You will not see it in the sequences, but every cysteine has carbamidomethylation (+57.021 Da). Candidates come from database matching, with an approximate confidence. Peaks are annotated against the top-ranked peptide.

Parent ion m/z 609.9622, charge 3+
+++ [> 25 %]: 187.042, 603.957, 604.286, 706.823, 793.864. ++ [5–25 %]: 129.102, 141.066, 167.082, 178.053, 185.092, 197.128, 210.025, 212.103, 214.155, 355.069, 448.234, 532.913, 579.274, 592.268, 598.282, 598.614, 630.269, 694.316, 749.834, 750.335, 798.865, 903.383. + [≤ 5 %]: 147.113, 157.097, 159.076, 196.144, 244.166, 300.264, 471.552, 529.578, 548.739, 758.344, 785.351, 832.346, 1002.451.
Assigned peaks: 448.234 y3, 579.274 y4, 548.739 y8^2+, 630.269 y9^2+, 694.316 y10^2+, 758.344 y11^2+, 793.864 y12^2+, 529.578 y12^3+, 749.834 y11-17^2+, 785.351 y12-17^2+, 214.155 a2, 603.957 p-18^3+, 604.286 p-17^3+
Peptide matches:
#1 QLAQKYNCDKMICR (99%)
Formula: C75H126N24O23S3
Theoretical neutral mass: 1826.8590 Da
Precursor mass error: +3.2 ppm
Intensity explained: 55%
Bond coverage: 7 of 13
Organism: Homo sapiens
Neutral mass: 1826.865 Da
Residues the ladder does not order: Q1-L2, N7-K10, I12-R14

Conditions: The sample under study is from Homo sapiens. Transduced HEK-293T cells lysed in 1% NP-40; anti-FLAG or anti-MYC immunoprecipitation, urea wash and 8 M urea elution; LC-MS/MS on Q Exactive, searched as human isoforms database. Sample conditions: strain: HEK-293T; material: cells. Digested with trypsin. The fragmentation method was HCD, and the measurements were made on Q Exactive.